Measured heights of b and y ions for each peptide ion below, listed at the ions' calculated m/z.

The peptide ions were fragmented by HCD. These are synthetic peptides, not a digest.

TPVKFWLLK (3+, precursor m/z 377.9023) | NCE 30
147.113 -> I=94 y1
199.108 -> I=9 b2
260.197 -> I=69 y2
298.176 -> I=3 b3
373.281 -> I=48 y3
417.765 -> I=33 y6++
467.300 -> I=39 y7++
515.826 -> I=45 y8++
559.360 -> I=39 y4
706.429 -> I=100 y5
759.419 -> I=2 b6
834.524 -> I=97 y6
933.592 -> I=31 y7

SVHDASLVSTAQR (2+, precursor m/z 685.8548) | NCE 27
175.119 -> I=3 y1
187.108 -> I=1 b2
303.178 -> I=1 y2
324.167 -> I=17 b3
374.215 -> I=1 y3
439.194 -> I=12 b4
475.262 -> I=3 y4
510.231 -> I=13 b5
562.294 -> I=13 y5
592.805 -> I=100 y11++
597.263 -> I=6 b6
642.339 -> I=2 y12++
661.363 -> I=14 y6
710.347 -> I=4 b7
774.447 -> I=10 y7
809.415 -> I=6 b8
861.479 -> I=22 y8
896.447 -> I=2 b9
932.516 -> I=21 y9
1047.543 -> I=35 y10
1184.602 -> I=5 y11

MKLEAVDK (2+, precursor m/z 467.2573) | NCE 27
147.113 -> I=7 y1
260.143 -> I=20 b2
262.140 -> I=11 y2
361.208 -> I=4 y3
373.227 -> I=7 b3
401.737 -> I=29 y7++
432.245 -> I=11 y4
502.269 -> I=2 b4
561.288 -> I=18 y5
573.307 -> I=2 b5
672.375 -> I=3 b6
674.372 -> I=100 y6
787.402 -> I=5 b7
802.467 -> I=22 y7

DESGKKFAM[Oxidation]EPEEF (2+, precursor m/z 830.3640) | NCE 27
166.086 -> I=6 y1
245.077 -> I=20 b2
295.129 -> I=8 y2
332.109 -> I=6 b3
389.130 -> I=2 b4
424.171 -> I=3 y3
517.225 -> I=5 b5
521.224 -> I=92 y4
570.255 -> I=7 b10++
618.782 -> I=12 b11++
636.302 -> I=1 y10++
645.320 -> I=12 b6
650.267 -> I=10 y5
664.813 -> I=6 y11++
683.303 -> I=56 b12++
708.329 -> I=26 y12++
747.824 -> I=100 b13++
772.851 -> I=20 y13++
792.389 -> I=13 b7
797.302 -> I=5 y6
863.426 -> I=14 b8
868.339 -> I=3 y7
1010.461 -> I=15 b9
1015.408 -> I=4 y8
1139.504 -> I=45 b10
1143.503 -> I=7 y9
1271.598 -> I=1 y10
1328.619 -> I=1 y11
1365.599 -> I=3 b12
1415.651 -> I=1 y12

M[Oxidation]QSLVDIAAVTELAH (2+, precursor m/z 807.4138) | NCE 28
156.077 -> I=30 y1
227.114 -> I=18 y2
276.101 -> I=100 b2
340.198 -> I=13 y3
363.133 -> I=45 b3
469.241 -> I=9 y4
476.217 -> I=30 b4
570.288 -> I=29 y5
575.286 -> I=23 b5
669.357 -> I=14 y6
690.313 -> I=12 b6
740.394 -> I=24 y7
803.397 -> I=6 b7
811.431 -> I=37 y8
874.434 -> I=3 b8
924.515 -> I=13 y9
945.471 -> I=3 b9
1039.542 -> I=46 y10
1044.539 -> I=2 b10
1138.610 -> I=33 y11
1251.694 -> I=13 y12
1338.726 -> I=26 y13

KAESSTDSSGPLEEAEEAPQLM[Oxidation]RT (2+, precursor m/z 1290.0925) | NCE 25
719.321 -> I=6 b7
761.397 -> I=5 y6
832.435 -> I=2 y7
893.385 -> I=1 b9
1161.557 -> I=1 y10
1290.599 -> I=100 y11

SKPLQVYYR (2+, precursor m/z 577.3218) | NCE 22
175.119 -> I=2 y1
216.134 -> I=72 b2
338.182 -> I=2 y2
469.758 -> I=100 y7++
501.246 -> I=4 y3
533.806 -> I=3 y8++
554.330 -> I=1 b5
600.314 -> I=5 y4
653.398 -> I=2 b6
728.373 -> I=7 y5
841.457 -> I=3 y6
938.509 -> I=86 y7

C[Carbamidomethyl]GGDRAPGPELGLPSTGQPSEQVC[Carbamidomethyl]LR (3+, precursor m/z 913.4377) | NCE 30
175.119 -> I=4 y1
288.203 -> I=2 y2
434.690 -> I=3 b9++
448.234 -> I=9 y3
494.748 -> I=16 y8++
499.211 -> I=24 b10++
546.209 -> I=4 b5
547.302 -> I=4 y4
555.753 -> I=12 b11++
584.264 -> I=46 b12++
617.246 -> I=17 b6
640.806 -> I=9 b13++
675.361 -> I=8 y5
689.333 -> I=2 b14++
729.854 -> I=43 y13++
771.320 -> I=8 b8
786.396 -> I=4 y14++
804.403 -> I=5 y6
875.912 -> I=3 b18++
891.435 -> I=7 y7
988.488 -> I=100 y8
997.416 -> I=14 b10
1110.500 -> I=7 b11
1116.547 -> I=7 y9
1167.521 -> I=21 b12
1173.568 -> I=20 y10
1274.616 -> I=8 y11
1280.605 -> I=54 b13
1282.597 -> I=13 b25++
1361.648 -> I=6 y12
1458.701 -> I=49 y13
1750.818 -> I=1 b18

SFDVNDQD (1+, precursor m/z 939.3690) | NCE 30
235.108 -> I=18 b2
262.103 -> I=18 y2
350.135 -> I=100 b3
377.130 -> I=7 y3
449.203 -> I=9 b4
491.173 -> I=10 y4
563.246 -> I=5 b5
678.273 -> I=8 b6